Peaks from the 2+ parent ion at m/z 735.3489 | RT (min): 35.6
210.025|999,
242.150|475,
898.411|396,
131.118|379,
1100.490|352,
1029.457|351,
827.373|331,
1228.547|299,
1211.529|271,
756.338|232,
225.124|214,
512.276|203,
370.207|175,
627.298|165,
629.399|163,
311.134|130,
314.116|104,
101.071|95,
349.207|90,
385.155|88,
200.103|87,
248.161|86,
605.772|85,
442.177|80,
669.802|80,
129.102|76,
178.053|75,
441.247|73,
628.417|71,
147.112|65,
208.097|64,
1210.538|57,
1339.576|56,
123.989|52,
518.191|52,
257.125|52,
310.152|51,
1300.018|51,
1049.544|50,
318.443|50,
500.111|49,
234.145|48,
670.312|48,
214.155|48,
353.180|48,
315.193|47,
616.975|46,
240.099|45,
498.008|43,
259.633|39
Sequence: LQQAMAAEDYTTK
How sure: 0.99
Molecular formula: C62H100N16O23S | Precursor mass error: -2.4 ppm | Cleavages seen: 11 of 12 | Precursor neutral mass: 1468.683 Da | Order taken from the database: L1-Q2
Peak labels: {"147.112": "y1 +K", "248.161": "y2 +T", "349.207": "y3 +T", "512.276": "y4 +Y", "627.298": "y5 +D", "756.338": "y6 +E", "827.373": "y7 +A", "898.411": "y8 +A", "1029.457": "y9 +M", "1100.490": "y10 +A", "1228.547": "y11 +Q", "242.150": "b2 +LQ", "370.207": "b3 +Q", "441.247": "b4 +A", "129.102": "y1-H2O", "1210.538": "y11-H2O", "1211.529": "y11-NH3", "605.772": "y11-H2O^2", "1339.576": "y12-NH3", "669.802": "y12-H2O^2", "225.124": "b2-NH3", "353.180": "b3-NH3", "214.155": "a2", "200.103": "internal QA", "257.125": "internal QQ", "101.071": "Imm-Q"}

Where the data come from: Protein cleavage by trypsin. The spectra come from Q Exactive, and fragmentation was by HCD.